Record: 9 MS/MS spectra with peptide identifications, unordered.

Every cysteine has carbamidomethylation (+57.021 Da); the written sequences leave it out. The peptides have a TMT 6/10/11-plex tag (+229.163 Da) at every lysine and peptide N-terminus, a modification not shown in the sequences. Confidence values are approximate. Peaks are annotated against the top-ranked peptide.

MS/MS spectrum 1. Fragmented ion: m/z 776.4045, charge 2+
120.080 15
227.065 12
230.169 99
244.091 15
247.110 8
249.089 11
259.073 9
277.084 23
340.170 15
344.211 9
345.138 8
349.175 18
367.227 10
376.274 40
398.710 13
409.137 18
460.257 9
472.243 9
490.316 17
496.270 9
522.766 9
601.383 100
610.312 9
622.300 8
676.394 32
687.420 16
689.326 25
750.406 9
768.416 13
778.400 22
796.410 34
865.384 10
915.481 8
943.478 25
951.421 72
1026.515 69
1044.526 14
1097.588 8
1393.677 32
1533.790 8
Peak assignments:
imm F: 120.08
tag ion: 230.17
y1: 376.27
b2: 460.26
y4: 601.38
b4: 689.33
b6: 951.42
Possible peptides:
  TENDFDPGAK [highly likely, 90%]
Elemental formula: C62[13C]8H108N14[15N]2O23
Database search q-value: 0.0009
Neutral mass: 1550.794 Da

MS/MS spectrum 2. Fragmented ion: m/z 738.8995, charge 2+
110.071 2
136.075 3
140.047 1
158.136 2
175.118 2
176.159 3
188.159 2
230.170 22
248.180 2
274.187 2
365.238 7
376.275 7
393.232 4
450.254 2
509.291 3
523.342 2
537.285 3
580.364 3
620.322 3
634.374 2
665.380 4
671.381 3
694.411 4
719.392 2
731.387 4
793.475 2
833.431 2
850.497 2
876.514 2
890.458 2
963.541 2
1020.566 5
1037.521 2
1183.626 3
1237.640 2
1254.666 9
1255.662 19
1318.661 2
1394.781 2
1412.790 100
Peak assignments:
imm Y: 136.08
tag ion: 230.17
a1: 365.24
y1: 376.28
b1: 393.23
b2: 450.25
a3: 509.29
y2: 523.34
b3: 537.29
y3: 580.36
b4-CH4SO: 620.32
y4: 694.41
b5-CH4SO: 719.39
y5: 793.48
b6-CH4SO: 833.43
y6-CH4SO: 876.51
b7-CH4SO: 890.46
y7-CH4SO: 963.54
y8-CH4SO: 1020.57
b8-CH4SO: 1037.52
Possible peptides:
  YGSM[Oxidation]VNGFK [almost certain, 99%]
Elemental formula: C61[13C]8H107N13[15N]2O18S
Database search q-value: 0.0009
Taxon: Nematostella vectensis
Neutral mass: 1475.784 Da

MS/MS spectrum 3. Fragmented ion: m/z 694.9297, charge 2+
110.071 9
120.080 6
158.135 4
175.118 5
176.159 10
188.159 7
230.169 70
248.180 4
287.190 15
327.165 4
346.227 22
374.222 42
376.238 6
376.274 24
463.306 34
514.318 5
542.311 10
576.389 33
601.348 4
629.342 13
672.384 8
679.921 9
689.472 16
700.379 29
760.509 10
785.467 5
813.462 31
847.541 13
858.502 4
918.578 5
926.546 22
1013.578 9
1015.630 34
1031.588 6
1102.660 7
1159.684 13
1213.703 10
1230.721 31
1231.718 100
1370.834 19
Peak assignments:
tag ion: 230.17
b1: 287.19
internal PASA: 327.17
a2: 346.23
b2: 374.22
y1: 376.27
y2: 463.31
a4: 514.32
b4: 542.31
y3: 576.39
a5: 601.35
b5: 629.34
a6: 672.38
y4: 689.47
b6: 700.38
y5: 760.51
a7: 785.47
b7: 813.46
y6: 847.54
y7: 918.58
b8: 926.55
b9: 1013.58
y8: 1015.63
y9: 1102.66
Possible peptides:
  GSPASAILSK [almost certain, 99%]
Elemental formula: C56[13C]8H111N13[15N]2O18
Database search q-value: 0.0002
Neutral mass: 1387.845 Da

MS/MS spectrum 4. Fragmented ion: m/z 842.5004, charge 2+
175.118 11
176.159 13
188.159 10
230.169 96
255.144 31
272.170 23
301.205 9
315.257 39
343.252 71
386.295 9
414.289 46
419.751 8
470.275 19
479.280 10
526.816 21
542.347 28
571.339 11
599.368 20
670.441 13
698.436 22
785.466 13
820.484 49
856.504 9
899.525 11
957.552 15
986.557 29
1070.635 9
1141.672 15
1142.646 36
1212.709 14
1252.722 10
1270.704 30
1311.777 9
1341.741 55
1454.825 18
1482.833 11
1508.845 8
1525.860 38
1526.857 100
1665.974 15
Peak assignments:
y1: 175.12
tag ion: 230.17
y2-NH3: 255.14
y2: 272.17
a1: 315.26
b1: 343.25
a2: 386.30
b2: 414.29
b3: 542.35
b4: 599.37
a5: 670.44
b5: 698.44
b6: 785.47
b7: 856.50
y9: 899.53
b8: 957.55
y10: 986.56
b9: 1070.64
b10: 1141.67
y12: 1142.65
b11: 1212.71
y13: 1270.70
b12: 1311.78
y14: 1341.74
Possible peptides:
  LAQGVSATLAAVTPR [almost certain, 99%]
Elemental formula: C71[13C]4H131N20[15N]O22
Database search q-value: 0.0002
Taxon: Nematostella vectensis
Neutral mass: 1682.986 Da

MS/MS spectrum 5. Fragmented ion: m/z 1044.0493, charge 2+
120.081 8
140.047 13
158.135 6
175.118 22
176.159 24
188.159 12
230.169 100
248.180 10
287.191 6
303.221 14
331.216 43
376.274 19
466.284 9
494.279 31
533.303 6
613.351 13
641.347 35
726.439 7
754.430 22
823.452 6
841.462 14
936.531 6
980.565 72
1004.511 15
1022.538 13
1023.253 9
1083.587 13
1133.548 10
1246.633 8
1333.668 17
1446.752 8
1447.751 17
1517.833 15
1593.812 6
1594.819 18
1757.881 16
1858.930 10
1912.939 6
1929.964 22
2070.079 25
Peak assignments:
imm F: 120.08
y1: 175.12
tag ion: 230.17
a1: 303.22
b1: 331.22
a2: 466.28
b2: 494.28
y5: 533.30
a3: 613.35
b3: 641.35
a4: 726.44
b4: 754.43
b5-H2O: 823.45
b5: 841.46
b6-H2O: 936.53
y10: 1004.51
b7: 1083.59
y11: 1133.55
y12: 1246.63
y13: 1333.67
y14: 1446.75
y15: 1593.81
Possible peptides:
  TYFLSLEATNNAGLTSR [almost certain, 99%]
Elemental formula: C89[13C]4H148N23[15N]O30
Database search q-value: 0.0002
Taxon: Nematostella vectensis
Neutral mass: 2086.084 Da

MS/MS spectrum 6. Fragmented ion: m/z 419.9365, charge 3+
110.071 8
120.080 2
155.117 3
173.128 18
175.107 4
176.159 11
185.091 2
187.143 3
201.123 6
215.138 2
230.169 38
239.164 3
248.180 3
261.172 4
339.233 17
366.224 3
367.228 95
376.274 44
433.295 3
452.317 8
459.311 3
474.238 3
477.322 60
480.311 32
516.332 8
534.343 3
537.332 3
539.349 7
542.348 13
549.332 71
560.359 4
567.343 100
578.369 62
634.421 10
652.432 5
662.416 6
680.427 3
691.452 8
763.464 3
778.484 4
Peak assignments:
imm H: 110.07
internal IS-CO: 173.13
internal IT-CO: 187.14
internal IS: 201.12
internal IT: 215.14
tag ion: 230.17
y2^2: 239.16
a1: 339.23
b1: 367.23
y1: 376.27
a2: 452.32
y2-H2O: 459.31
y2: 477.32
b2: 480.31
a3: 539.35
b3-H2O: 549.33
y3-H2O: 560.36
b3: 567.34
y3: 578.37
a4: 652.43
b4-H2O: 662.42
b4: 680.43
y4: 691.45
b5-H2O: 763.46
y5: 778.48
Possible peptides:
  HISITTK [almost certain, 99%]
Elemental formula: C51[13C]8H102N12[15N]2O15
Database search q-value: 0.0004
Neutral mass: 1256.788 Da

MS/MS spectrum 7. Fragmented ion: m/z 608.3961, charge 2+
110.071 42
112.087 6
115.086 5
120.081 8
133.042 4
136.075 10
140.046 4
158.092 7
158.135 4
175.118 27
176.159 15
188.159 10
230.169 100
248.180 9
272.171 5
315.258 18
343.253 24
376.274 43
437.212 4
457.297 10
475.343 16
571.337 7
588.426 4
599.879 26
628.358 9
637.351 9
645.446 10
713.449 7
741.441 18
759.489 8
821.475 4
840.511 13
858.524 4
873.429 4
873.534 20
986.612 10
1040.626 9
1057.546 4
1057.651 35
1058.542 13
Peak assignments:
tag ion: 230.17
a1: 315.26
b1: 343.25
y1: 376.27
b2: 457.30
y2: 475.34
b3: 571.34
y3: 588.43
precursor-NH3^2: 599.88
b4: 628.36
y4: 645.45
a5: 713.45
b5: 741.44
y5: 759.49
b6: 840.51
y6: 873.53
Possible peptides:
  LNNGLVK [almost certain, 99%]
Elemental formula: C49[13C]8H100N12[15N]2O14
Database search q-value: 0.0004
Taxon: Nematostella vectensis
Neutral mass: 1214.778 Da

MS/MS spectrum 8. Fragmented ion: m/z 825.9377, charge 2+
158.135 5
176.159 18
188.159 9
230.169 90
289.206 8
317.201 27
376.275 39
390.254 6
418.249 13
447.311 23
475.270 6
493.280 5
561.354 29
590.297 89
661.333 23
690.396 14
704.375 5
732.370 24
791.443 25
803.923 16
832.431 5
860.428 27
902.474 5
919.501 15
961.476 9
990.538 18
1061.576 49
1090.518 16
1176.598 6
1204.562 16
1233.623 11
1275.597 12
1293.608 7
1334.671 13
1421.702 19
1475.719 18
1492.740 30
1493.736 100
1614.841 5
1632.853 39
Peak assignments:
tag ion: 230.17
a1: 289.21
b1: 317.20
y1: 376.28
a2: 390.25
b2: 418.25
y2: 447.31
b3: 475.27
y3: 561.35
b4: 590.30
b5: 661.33
y4: 690.40
a6: 704.38
b6: 732.37
y5: 791.44
a7: 832.43
b7: 860.43
y6-NH3: 902.47
y6: 919.50
b8: 961.48
y7: 990.54
y8: 1061.58
b9: 1090.52
y9: 1176.60
b10: 1204.56
y10: 1233.62
b11: 1275.60
y11: 1334.67
Possible peptides:
  STGDAAQTENAK [almost certain, 99%]
Elemental formula: C62[13C]8H117N17[15N]2O26
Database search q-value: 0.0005
Taxon: Nematostella vectensis
Neutral mass: 1649.861 Da

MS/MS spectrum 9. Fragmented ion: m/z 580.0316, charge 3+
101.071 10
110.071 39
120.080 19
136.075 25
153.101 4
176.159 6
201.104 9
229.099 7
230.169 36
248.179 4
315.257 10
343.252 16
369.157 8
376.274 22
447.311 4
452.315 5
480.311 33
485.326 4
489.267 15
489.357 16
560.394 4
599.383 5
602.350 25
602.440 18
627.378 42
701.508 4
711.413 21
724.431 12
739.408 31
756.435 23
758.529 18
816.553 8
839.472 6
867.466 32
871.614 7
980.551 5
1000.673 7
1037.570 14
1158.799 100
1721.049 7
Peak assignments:
imm Q: 101.07
imm H: 110.07
tag ion: 230.17
y1: 376.27
b2: 489.27
y2: 489.36
b3: 602.35
y3: 602.44
y4: 701.51
a4: 711.41
b4: 739.41
y5: 758.53
a5: 839.47
b5: 867.47
y6: 871.61
b6: 980.55
b7: 1037.57
Possible peptides:
  MQLHQLGVLLK [almost certain, 99%]
Elemental formula: C74[13C]8H142N18[15N]2O18S
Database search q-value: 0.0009
Taxon: Nematostella vectensis
Neutral mass: 1737.073 Da

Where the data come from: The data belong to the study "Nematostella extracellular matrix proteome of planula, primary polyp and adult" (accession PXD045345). Sample organism: Nematostella vectensis. Digestion: trypsin. Instrument: Q Exactive.